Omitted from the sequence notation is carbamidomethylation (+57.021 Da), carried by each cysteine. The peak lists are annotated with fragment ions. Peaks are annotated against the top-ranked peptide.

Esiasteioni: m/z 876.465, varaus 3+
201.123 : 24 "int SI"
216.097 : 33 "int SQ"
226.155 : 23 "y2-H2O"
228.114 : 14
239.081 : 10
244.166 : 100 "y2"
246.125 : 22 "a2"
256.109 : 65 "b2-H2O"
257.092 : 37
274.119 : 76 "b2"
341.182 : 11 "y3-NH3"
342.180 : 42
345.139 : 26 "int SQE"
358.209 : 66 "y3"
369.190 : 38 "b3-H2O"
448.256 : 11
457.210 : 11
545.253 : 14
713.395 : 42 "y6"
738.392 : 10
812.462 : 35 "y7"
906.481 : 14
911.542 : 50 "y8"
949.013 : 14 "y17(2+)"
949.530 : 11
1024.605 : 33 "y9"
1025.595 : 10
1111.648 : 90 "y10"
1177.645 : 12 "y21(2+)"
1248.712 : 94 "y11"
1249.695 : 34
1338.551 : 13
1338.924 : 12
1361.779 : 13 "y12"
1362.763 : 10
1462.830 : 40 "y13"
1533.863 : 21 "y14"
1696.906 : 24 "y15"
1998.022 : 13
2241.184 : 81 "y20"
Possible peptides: {"WSISQESLYATIHSIVVNQINPK": 0.99}
PTMs: none; Molecular formula: C119H187N31O36; Taxon: Verticillium dahliae; Order taken from the database: W1-S2, S4-E6, S7-L8, N18-I20, P22-K23

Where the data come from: Species sampled: Verticillium dahliae JR2. Recorded for this sample: strain: JR2; material: mycelium; medium: potato dextrose medium; time: 72 h growth; extract: GFP-Trap affinity pull-down. Digestion: trypsin. Acquisition was done on Q Exactive HF. Note that fragments of known charge are reported as if singly charged.